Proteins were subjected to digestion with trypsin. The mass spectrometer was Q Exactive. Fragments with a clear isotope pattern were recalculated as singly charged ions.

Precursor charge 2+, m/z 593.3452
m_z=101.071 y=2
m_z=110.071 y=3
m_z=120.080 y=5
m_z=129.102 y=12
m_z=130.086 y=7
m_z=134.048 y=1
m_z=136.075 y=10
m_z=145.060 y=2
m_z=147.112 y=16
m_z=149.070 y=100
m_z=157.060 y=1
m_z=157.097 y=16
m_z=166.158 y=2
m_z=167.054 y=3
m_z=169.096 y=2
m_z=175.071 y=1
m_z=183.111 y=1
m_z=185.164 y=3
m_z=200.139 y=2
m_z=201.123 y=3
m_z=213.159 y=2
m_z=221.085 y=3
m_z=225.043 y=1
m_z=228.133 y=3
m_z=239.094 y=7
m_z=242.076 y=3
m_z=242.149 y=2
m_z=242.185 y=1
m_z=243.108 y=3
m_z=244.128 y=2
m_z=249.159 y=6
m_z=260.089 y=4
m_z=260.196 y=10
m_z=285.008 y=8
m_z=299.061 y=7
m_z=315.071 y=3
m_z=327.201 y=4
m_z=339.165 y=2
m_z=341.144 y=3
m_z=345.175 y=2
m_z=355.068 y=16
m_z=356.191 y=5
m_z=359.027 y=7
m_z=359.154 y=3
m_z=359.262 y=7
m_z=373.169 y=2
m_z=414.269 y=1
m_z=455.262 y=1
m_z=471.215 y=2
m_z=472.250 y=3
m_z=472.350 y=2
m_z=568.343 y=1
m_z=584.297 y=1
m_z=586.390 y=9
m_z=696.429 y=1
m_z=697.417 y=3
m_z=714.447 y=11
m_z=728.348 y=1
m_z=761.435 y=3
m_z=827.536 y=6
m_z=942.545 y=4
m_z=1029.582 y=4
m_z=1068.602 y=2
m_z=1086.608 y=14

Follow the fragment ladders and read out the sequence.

Precursor neutral mass is 1184.676 Da (m/z 593.3452, charge state 2+).

y series read C-terminus first; origin at water plus a proton (19.018):
y1 147.112: +128.094 = K
y2 260.196: +113.084 = L/I
y3 359.262: +99.066 = V
y4 472.350: +113.088 = L/I
y5 586.390: +114.040 = N
y6 714.447: +128.057 = Q
y7 827.536: +113.089 = L/I
y9 1029.582: +202.046 = a gap consistent with D + S
y10 1086.608: +57.026 = G
From the final y ion to the whole peptide (MH+): 99.08 = V

The b ladder begins at 1.007 (a proton) and is read from the N-terminus:
b? 157.097: +156.090 = a gap consistent with R, or G + V
b? 244.128: +87.031 = S
b? 359.154: +115.026 = D

VGSDLQNIVLK, calculated mass 1184.676 Da, is the peptide that was matched. The steps do not tell L from I, so the letters chosen there are not shown by the ladders.

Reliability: secure
Peaks accounted for:
- 101.07: imm(Q)
- 129.10: a2
- 130.09: y1-NH3
- 147.11: y1
- 157.10: b2
- 242.08: internal-GSD-H2O
- 242.19: y2-H2O
- 244.13: b3
- 260.09: internal-GSD
- 260.20: y2
- 327.20: internal-NIV
- 341.14: b4-H2O
- 356.19: internal-LQN
- 359.15: b4
- 359.26: y3
- 373.17: internal-GSDL
- 414.27: y7^2
- 455.26: internal-QNIV
- 471.22: internal-DLQN
- 472.35: y4
- 586.39: y5
- 697.42: y6-NH3
- 714.45: y6
- 827.54: y7
- 1029.58: y9
- 1068.60: y10-H2O
- 1086.61: y10